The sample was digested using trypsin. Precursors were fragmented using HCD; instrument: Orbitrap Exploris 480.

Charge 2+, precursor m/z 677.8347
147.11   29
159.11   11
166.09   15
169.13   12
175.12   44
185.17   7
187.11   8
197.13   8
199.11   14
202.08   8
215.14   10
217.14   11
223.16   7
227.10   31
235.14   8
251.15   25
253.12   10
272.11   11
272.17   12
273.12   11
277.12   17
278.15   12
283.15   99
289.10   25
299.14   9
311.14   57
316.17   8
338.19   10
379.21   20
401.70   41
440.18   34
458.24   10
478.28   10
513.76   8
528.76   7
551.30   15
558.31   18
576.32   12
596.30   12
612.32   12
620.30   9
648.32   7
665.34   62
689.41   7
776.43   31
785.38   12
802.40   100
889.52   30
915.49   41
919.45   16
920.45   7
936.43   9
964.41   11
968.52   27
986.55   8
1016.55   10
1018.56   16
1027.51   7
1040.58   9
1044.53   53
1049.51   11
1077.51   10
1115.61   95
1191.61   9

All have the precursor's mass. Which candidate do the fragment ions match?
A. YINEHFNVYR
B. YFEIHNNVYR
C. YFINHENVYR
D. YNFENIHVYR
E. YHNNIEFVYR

The answer is B, YFEIHNNVYR. The b and y ion matches total 5 for A, 13 for B, 7 for C, 4 for D and 4 for E.

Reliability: 99%
Assignments:
y1 175.12
y2 338.19
y4 551.30
y5 665.34
y6 802.40
y6(2+) 401.70
y7 915.49
y7(2+) 458.24
y8 1044.53
y9 1191.61
y9(2+) 596.30
b2 311.14
b3 440.18
y6-NH3 785.38
y8-NH3 1027.51
y8-H2O(2+) 513.76
a2 283.15
IH-CO internal 223.16
IH internal 251.15
FE internal 277.12